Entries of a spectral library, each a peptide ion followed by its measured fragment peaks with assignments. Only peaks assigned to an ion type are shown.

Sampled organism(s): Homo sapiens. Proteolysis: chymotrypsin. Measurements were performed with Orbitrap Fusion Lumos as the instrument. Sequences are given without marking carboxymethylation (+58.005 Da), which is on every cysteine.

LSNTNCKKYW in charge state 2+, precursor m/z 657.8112
136.08 257 imm Y
159.09 266 imm W
173.13 349 a2
201.12 318 b2
205.10 505 y1
216.10 125 NT internal
257.20 77 KK internal
368.16 582 y2
474.23 78 b8++
491.73 78 y7-H2O++
496.26 218 y3
546.76 166 b9-H2O++
548.74 124 y8-H2O++
549.25 130 y8-H2O++ isotope
555.77 523 b9++
557.75 450 y8++
592.26 179 y9-H2O++
601.27 999 y9++
624.35 91 y4
648.81 286 prec-H2O++
649.30 329 prec-NH3++
819.37 77 b7
899.41 236 y6
947.46 307 b8
1000.46 235 y7
1110.53 194 b9
1114.50 230 y8
1184.51 80 y9-NH3
1201.53 154 y9
How sure: 0.99